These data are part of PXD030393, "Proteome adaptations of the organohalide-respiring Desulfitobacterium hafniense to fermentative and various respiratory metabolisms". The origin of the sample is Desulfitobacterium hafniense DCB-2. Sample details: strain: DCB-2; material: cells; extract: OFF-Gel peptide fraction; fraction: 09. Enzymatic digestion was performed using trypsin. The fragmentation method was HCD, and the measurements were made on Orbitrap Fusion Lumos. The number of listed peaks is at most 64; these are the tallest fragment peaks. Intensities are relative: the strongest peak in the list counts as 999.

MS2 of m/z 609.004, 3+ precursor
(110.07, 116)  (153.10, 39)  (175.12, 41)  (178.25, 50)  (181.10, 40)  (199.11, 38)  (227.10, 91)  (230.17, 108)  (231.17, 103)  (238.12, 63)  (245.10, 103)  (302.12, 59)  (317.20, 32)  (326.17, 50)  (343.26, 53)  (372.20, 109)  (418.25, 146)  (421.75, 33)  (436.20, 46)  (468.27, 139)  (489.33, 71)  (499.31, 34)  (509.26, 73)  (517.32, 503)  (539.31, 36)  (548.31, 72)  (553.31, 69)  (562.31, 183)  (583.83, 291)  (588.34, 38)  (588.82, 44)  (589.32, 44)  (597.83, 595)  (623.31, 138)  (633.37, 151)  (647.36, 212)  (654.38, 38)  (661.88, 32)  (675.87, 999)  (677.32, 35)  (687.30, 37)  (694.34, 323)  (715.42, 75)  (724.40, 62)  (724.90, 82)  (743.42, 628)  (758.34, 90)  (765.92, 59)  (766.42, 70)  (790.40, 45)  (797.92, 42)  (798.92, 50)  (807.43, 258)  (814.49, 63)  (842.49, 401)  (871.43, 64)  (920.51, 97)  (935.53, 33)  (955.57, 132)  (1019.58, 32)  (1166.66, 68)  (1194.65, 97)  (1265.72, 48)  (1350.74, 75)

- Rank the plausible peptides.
  1. [TMT6plex]-IHRPSDTSAVGPM[Oxidation]LV (0.98)

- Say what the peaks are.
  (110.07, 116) [imm. H]  (153.10, 39) [unassigned]  (175.12, 41) [unassigned]  (178.25, 50) [unassigned]  (181.10, 40) [unassigned]  (199.11, 38) [unassigned]  (227.10, 91) [unassigned]  (230.17, 108) [whole tag]  (231.17, 103) [y2]  (238.12, 63) [unassigned]  (245.10, 103) [unassigned]  (302.12, 59) [internal GPM[Oxidation]]  (317.20, 32) [unassigned]  (326.17, 50) [unassigned]  (343.26, 53) [b1]  (372.20, 109) [unassigned]  (418.25, 146) [unassigned]  (421.75, 33) [unassigned]  (436.20, 46) [unassigned]  (468.27, 139) [b6^2+]  (489.33, 71) [unassigned]  (499.31, 34) [unassigned]  (509.26, 73) [unassigned]  (517.32, 503) [unassigned]  (539.31, 36) [unassigned]  (548.31, 72) [unassigned]  (553.31, 69) [b8-18^2+]  (562.31, 183) [b8^2+]  (583.83, 291) [unassigned]  (588.34, 38) [unassigned]  (588.82, 44) [b9-18^2+]  (589.32, 44) [b9-18^2+ 13C]  (597.83, 595) [b9^2+]  (623.31, 138) [unassigned]  (633.37, 151) [unassigned]  (647.36, 212) [b10^2+]  (654.38, 38) [unassigned]  (661.88, 32) [unassigned]  (675.87, 999) [b11^2+]  (677.32, 35) [unassigned]  (687.30, 37) [unassigned]  (694.34, 323) [unassigned]  (715.42, 75) [unassigned]  (724.40, 62) [b12^2+]  (724.90, 82) [b12^2+ 13C]  (743.42, 628) [unassigned]  (758.34, 90) [unassigned]  (765.92, 59) [unassigned]  (766.42, 70) [unassigned]  (790.40, 45) [unassigned]  (797.92, 42) [b13^2+]  (798.92, 50) [unassigned]  (807.43, 258) [unassigned]  (814.49, 63) [unassigned]  (842.49, 401) [unassigned]  (871.43, 64) [unassigned]  (920.51, 97) [unassigned]  (935.53, 33) [b6]  (955.57, 132) [unassigned]  (1019.58, 32) [unassigned]  (1166.66, 68) [a9]  (1194.65, 97) [b9]  (1265.72, 48) [unassigned]  (1350.74, 75) [b11]

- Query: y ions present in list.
  y2.